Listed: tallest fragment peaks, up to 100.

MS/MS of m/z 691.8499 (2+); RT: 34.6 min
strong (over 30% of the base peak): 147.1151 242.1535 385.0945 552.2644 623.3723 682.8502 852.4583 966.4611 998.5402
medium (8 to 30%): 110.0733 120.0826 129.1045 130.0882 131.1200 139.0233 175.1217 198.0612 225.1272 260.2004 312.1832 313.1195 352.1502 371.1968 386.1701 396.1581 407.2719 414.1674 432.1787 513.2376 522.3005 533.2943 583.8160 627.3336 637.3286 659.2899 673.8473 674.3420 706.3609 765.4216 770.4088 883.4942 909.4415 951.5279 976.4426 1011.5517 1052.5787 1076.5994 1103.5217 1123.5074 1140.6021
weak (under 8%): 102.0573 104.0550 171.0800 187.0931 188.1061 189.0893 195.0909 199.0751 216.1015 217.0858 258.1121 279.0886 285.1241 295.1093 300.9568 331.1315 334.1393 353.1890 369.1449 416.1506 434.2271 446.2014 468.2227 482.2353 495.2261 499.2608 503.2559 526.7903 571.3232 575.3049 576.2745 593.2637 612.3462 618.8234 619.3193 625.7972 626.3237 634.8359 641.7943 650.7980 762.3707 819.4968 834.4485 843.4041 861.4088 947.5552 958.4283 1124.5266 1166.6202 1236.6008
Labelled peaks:
147.12	y1
260.20	y2
407.27	y3
522.30	y4
637.33	y5
765.42	y6
852.46	y7
951.53	y8
1052.58	y9
526.79	y9(2+)
1166.62	y10
583.82	y10(2+)
627.33	y11(2+)
217.09	b2
331.13	b3
432.18	b4
861.41	b8
976.44	b9
1123.51	b10
1236.60	b11
129.10	y1-H2O
130.09	y1-NH3
619.32	y5-H2O
834.45	y7-H2O
575.30	y10-NH3(2+)
618.82	y11-NH3(2+)
199.08	b2-H2O
313.12	b3-H2O
414.17	b4-H2O
513.24	b5-H2O
843.40	b8-H2O
958.43	b9-H2O
102.06	a1
189.09	a2
682.85	prec-H2O(2+)
120.08	immonium F
Assignment: ESNTVSKDDFIK 90%
Precursor error: +9.2 ppm; Matched intensity: 39%; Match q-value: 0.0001; Source protein: Threonine--tRNA ligase (thrS, A0A2X0S0J4); Taxon: Brochothrix thermosphacta; Residues whose order the peaks leave open: none
Probably mixed in: IQEQLM[+15.9949]PTIHR, charge 2, m/z 691.38; its peaks: y1 175.12, b2 242.15, y2 312.18, b3 371.20, b4 499.26, b5 612.35, y5 623.37, y6 770.41, y7 883.49, y8 1011.55, y9 1140.60

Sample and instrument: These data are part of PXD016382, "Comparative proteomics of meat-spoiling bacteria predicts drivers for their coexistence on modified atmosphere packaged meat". Experimental condition: material: bacterial cells; medium: meat simulation medium; time: exponential growth phase. The sample was digested using trypsin. MS instrument: Q Exactive HF-X | fragmentation: HCD.